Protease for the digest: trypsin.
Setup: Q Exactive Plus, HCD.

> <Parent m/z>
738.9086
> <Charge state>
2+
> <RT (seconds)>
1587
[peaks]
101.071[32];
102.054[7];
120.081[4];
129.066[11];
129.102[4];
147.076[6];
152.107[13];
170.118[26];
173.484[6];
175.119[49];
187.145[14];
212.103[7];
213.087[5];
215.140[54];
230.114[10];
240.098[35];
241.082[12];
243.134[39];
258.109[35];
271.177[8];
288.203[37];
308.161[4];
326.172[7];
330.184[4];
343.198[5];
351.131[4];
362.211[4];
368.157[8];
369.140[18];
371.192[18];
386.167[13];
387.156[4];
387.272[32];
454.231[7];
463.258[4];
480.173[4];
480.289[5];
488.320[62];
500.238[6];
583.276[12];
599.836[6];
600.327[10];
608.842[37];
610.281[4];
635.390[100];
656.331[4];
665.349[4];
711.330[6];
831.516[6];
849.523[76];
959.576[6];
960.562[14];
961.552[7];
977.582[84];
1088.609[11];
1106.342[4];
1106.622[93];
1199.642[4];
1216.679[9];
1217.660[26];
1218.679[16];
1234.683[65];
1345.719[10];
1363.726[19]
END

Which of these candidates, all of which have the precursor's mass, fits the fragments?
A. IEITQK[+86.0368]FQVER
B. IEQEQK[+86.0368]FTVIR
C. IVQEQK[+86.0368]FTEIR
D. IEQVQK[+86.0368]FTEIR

IEQEQK[+86.0368]FTVIR, candidate B.

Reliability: probable, 90%
Ion assignments: 101.071 is imm. Q, 102.054 is imm. E, 120.081 is imm. F, 175.119 is y1, 215.140 is a2, 230.114 is internal EQ-28, 240.098 is internal EQ-18, 243.134 is b2, 258.109 is internal EQ, 271.177 is y2-17, 288.203 is y2, 343.198 is a3, 362.211 is internal K[+86.0368]F, 368.157 is internal QEQ-18, 371.192 is b3, 386.167 is internal QEQ, 387.272 is y3, 463.258 is internal K[+86.0368]FT, 480.289 is y7-18(2+), 488.320 is y4, 500.238 is b4, 608.842 is y9-18(2+), 610.281 is b5-18, 635.390 is y5, 831.516 is y6-18, 849.523 is y6, 959.576 is y7-18, 960.562 is y7-17, 977.582 is y7, 1088.609 is y8-18, 1106.622 is y8, 1216.679 is y9-18, 1217.660 is y9-17, 1234.683 is y9, 1345.719 is y10-18, 1363.726 is y10